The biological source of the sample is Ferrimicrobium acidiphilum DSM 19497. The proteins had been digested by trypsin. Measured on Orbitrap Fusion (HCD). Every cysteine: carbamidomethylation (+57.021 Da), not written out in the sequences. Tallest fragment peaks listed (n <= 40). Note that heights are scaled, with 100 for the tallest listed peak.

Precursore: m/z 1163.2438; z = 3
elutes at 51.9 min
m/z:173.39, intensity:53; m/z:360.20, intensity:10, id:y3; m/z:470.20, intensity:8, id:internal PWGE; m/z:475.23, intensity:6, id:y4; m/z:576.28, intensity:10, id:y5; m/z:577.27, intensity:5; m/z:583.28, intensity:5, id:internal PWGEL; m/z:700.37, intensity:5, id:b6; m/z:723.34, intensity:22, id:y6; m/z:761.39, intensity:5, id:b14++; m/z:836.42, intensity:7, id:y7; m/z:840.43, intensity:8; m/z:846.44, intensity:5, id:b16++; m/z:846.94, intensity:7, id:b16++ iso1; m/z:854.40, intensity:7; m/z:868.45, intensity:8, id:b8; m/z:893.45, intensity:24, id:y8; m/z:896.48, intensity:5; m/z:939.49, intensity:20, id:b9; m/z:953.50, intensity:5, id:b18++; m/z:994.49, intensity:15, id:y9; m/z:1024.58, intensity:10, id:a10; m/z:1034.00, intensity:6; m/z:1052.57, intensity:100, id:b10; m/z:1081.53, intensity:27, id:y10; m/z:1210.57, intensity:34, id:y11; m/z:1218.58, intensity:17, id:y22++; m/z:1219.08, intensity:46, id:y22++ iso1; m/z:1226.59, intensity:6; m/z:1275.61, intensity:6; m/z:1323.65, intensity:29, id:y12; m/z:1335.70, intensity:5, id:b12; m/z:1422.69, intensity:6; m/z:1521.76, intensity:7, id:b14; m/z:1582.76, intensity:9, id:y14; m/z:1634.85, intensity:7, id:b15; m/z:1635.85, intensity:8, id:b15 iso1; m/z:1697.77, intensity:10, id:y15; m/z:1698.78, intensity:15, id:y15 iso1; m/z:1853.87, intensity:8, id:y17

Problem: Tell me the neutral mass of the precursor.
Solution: 3486.710 Da; that is (m/z − 1.00728) times 3.

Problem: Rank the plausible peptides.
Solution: VLSERDPAALPWGELGVDCVIESTGIFTDGQR
Estimated probability: 99%
Next best: none found

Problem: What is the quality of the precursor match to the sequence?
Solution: Taking 1163.2436 as the calculated m/z, the error equals +0.2 ppm.

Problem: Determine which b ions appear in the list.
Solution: b6, b8, b9, b10, b12, b14, b15, b16 and b18.

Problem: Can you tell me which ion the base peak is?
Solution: mz=1052.57; ion=b10; description=the first 10 residues (VLSERDPAAL), charge 1+

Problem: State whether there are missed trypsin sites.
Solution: The number of missed sites is 1: after R5.